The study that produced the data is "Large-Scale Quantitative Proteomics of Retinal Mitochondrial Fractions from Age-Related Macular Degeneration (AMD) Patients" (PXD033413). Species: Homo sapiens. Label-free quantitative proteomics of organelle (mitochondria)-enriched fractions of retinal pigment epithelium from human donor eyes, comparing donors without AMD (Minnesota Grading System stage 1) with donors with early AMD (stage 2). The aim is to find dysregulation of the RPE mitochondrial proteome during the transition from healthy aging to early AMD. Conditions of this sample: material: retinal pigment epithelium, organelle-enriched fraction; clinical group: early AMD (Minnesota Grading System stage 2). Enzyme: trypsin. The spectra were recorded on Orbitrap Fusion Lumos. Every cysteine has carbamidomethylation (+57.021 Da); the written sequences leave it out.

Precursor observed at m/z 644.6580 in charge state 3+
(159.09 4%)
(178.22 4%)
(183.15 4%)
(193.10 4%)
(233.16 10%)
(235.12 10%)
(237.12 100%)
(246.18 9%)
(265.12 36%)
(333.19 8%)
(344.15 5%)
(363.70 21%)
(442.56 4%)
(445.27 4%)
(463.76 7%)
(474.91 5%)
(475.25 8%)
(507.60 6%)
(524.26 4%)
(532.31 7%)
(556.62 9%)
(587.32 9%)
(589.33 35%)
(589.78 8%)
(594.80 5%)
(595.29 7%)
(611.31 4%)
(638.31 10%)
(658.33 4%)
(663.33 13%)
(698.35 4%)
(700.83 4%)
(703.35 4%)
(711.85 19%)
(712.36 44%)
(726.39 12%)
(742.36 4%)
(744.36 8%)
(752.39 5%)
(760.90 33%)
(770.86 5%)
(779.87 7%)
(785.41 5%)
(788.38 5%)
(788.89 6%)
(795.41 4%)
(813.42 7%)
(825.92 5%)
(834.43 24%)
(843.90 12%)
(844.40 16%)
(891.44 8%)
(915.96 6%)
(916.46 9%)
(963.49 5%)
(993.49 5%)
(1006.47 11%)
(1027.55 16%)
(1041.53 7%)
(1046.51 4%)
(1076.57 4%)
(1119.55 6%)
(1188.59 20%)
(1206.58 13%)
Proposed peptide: none found
Precursor neutral mass: 1930.952 Da